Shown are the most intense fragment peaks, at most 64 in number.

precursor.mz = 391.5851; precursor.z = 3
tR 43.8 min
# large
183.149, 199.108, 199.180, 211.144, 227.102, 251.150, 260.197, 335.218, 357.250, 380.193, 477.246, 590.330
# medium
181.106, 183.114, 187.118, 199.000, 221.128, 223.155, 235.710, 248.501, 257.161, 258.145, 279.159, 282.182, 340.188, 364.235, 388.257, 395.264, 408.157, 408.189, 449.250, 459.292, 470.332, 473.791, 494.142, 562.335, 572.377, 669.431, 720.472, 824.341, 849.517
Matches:
1. ILPEIHIPLK	99%
Mods: none; Mass error: +0.5 ppm; Cleavages seen: 6 of 9; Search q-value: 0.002; Source protein: Ribonuclease R (rnr, Q8KF23); Protein's organism: Chlorobaculum tepidum; Precursor neutral mass: 1171.733 Da; Order taken from the database: I5-H6, L9-K10
Assignments: 260.197 y2 | 357.250 y3 | 470.332 y4 | 720.472 y6 | 849.517 y7 | 473.791 y8^2 | 199.180 a2 | 340.188 internal LPE | 364.235 internal IHI | 380.193 internal EIH | 477.246 internal PEIH | 590.330 internal PEIHI

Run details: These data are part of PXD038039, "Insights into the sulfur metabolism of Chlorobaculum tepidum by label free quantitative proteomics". This sample is of Chlorobaculum tepidum TLS origin. Recorded for this sample: material: extracellular sulfur globules; time: 40 hours post incubation. Digestion was done with trypsin. Ions fragmented via HCD.